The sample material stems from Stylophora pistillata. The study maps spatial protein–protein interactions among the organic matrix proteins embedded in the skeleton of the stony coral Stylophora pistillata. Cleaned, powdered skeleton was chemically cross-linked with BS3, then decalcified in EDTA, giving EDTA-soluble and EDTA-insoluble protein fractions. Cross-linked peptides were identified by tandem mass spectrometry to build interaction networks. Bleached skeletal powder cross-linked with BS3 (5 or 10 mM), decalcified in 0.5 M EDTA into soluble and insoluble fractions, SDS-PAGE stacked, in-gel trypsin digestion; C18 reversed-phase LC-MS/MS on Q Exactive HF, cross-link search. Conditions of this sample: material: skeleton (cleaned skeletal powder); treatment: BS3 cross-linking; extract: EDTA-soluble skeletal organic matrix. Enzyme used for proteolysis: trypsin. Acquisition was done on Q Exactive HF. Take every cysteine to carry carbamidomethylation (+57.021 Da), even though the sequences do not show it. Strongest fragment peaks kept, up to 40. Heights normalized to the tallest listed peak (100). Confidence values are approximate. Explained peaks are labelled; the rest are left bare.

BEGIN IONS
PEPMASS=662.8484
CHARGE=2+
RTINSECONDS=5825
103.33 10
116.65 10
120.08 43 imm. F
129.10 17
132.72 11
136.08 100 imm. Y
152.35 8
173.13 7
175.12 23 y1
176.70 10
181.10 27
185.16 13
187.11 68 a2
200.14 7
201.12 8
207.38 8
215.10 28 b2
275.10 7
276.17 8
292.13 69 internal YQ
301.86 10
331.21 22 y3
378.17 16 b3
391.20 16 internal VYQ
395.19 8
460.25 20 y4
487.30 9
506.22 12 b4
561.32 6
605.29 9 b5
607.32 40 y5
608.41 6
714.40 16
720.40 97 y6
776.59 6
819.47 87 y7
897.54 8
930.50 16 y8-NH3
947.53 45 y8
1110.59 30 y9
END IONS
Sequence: N[Deamidated]VYQVIFEGVR (secure, 98%)
Modified residues: deamidation on N1 | Theoretical neutral mass: 1323.6823 Da | Mass error: -0.0 ppm | Backbone bonds with an ion: 8 of 10 | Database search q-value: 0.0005 | Organism: Stylophora pistillata | Measured neutral mass: 1323.682 Da | Stretches of unproven order: N1-V2, G9-V10